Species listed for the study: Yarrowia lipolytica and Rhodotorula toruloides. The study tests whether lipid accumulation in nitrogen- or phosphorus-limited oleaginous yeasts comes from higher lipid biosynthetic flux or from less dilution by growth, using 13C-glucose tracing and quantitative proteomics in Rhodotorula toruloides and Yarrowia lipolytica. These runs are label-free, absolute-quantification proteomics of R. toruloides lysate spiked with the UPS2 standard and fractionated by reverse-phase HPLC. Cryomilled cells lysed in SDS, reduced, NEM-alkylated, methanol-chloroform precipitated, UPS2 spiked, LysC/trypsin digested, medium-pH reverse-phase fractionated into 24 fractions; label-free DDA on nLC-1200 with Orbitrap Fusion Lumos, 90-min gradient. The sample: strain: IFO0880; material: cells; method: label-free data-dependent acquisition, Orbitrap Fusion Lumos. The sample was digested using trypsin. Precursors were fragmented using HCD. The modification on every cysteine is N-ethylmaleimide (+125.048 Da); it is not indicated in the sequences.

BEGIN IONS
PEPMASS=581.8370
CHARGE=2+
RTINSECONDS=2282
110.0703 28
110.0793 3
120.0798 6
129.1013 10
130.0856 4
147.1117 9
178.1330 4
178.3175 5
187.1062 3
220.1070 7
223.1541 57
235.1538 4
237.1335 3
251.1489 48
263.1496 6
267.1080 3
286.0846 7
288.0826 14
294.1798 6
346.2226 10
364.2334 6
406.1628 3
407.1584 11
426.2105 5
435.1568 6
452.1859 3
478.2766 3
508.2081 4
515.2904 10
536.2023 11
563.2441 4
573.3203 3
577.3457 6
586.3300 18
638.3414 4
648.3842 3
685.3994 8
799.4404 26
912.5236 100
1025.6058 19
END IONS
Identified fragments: {"y5": 515.2904, "y6": 586.3300, "y7": 685.3994, "y8": 799.4404, "y9": 912.5236, "y10": 1025.6058, "b2": 251.1489, "b3": 364.2334, "b4": 478.2766, "b5": 577.3457, "b6": 648.3842, "b3-H2O": 346.2226, "a2": 223.1541, "parent-NH3++": 573.3203, "int VS": 187.1062, "Imm-H": 110.0703}
Best candidate: HIINVAGPVSR [0.99]
Chemical formula: C51H87N17O14
Share of listed intensity explained: 71%
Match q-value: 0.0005
Measured neutral mass: 1161.659 Da
Order not shown by the fragments: G7-R11